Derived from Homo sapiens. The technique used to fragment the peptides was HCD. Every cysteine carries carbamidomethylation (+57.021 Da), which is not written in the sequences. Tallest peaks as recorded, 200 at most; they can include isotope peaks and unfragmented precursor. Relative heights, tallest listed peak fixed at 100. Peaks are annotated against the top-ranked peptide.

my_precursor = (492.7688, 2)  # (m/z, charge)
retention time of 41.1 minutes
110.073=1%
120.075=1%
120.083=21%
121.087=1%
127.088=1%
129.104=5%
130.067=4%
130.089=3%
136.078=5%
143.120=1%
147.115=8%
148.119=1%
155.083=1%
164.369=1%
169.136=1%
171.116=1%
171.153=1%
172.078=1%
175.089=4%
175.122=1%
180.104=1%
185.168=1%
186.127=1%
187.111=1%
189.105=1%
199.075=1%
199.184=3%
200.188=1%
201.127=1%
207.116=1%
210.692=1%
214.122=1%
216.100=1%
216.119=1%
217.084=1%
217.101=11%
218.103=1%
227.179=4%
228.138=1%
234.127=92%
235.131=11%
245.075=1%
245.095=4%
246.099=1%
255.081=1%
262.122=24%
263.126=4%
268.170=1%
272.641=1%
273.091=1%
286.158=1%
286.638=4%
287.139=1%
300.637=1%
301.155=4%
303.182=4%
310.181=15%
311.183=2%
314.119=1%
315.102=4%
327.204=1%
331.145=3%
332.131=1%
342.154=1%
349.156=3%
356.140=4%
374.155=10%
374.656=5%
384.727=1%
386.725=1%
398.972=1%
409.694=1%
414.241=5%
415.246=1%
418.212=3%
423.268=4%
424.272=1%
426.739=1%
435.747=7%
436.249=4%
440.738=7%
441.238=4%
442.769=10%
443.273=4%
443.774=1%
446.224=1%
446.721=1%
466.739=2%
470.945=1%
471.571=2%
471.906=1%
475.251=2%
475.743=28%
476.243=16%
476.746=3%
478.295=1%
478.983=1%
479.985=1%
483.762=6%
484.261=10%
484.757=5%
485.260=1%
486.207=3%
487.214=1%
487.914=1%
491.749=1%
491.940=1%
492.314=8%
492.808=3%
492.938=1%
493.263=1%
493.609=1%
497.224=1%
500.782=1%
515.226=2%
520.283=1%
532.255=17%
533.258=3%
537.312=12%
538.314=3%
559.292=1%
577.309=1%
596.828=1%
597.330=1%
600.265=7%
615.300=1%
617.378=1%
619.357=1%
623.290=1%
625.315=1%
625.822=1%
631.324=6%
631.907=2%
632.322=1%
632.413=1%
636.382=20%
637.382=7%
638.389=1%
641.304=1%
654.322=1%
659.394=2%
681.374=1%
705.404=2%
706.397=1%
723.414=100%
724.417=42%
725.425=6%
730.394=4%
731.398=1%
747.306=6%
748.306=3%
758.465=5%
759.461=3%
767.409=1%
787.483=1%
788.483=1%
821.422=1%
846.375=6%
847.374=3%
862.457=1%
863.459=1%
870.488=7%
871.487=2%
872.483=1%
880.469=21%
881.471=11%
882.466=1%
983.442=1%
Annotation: 147.115 y1+, 537.312 y4+, 636.382 y5+, 723.414 y6+, 870.488 y7+, 435.747 y7++, 262.122 b2+, 349.156 b3+, 129.104 y1-H2O+, 130.089 y1-NH3+, 520.283 y4-NH3+, 619.357 y5-NH3+, 310.181 y5-NH3++, 705.404 y6-H2O+, 706.397 y6-NH3+, 426.739 y7-H2O++, 331.145 b3-H2O+, 234.127 a2+, 483.762 parent-H2O++, 484.261 parent-NH3++, 120.083 imm. F, 121.087 imm. F isotope, 148.119 y1+ isotope, 235.131 a2+ isotope, 263.126 b2+ isotope, 436.249 y7++ isotope, 538.314 y4+ isotope, 637.382 y5+ isotope, 638.389 y5+ 2nd isotope, 724.417 y6+ isotope, 725.425 y6+ 2nd isotope, 871.487 y7+ isotope, 872.483 y7+ 2nd isotope
Best candidate: (carb)-AFSVSFRK - 0.55 / NFSVNLYK - 0.40
Precursor neutral mass: 983.523 Da